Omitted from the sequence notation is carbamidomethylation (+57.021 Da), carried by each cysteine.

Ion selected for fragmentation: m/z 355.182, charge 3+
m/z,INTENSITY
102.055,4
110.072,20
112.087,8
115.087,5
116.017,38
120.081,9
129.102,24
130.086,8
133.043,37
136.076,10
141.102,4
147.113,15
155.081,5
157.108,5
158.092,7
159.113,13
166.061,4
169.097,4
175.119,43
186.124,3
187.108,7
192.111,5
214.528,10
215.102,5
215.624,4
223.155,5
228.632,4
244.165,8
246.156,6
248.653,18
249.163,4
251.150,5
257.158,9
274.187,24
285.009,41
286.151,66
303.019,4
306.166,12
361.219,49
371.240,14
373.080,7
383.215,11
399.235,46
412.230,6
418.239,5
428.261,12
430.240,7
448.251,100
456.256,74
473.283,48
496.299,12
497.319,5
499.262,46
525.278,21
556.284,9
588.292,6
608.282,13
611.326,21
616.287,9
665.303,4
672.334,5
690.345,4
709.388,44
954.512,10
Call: RELGCSSVR
Probability correct: 0.99
PTMs: only the fixed ones; Monoisotopic mass: 1062.5240 Da; Order taken from the database: R1-E2
What each peak is: 102.055 [E immonium]; 112.087 [R-NH3 immonium]; 133.043 [C(cam) immonium]; 157.108 [y1-H2O]; 158.092 [y1-NH3]; 159.113 [int SV-CO]; 169.097 [int SV-H2O]; 175.119 [y1]; 187.108 [int SV]; 215.624 [y4-H2O 2+]; 228.632 [b4 2+]; 257.158 [y2-NH3]; 274.187 [y2]; 286.151 [b2]; 361.219 [y3]; 371.240 [a3]; 399.235 [b3]; 428.261 [a4]; 430.240 [y4-H2O]; 448.251 [y4]; 456.256 [b4]; 588.292 [a5]; 608.282 [y5]; 616.287 [b5]; 665.303 [y6]

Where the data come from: Sampled organism(s): Homo sapiens. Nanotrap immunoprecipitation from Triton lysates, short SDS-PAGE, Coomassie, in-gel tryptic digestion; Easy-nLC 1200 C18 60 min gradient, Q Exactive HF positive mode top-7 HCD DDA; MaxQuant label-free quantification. Sample details: strain: U2OS; material: cell lysate pull-down (bound fraction); extract: nanotrap immunoprecipitation. Digestion was done with trypsin. Mass spectrometer: Q Exactive HF. These are deconvoluted peaks, so an ion of higher charge, the precursor included, can appear at its 1+ m/z.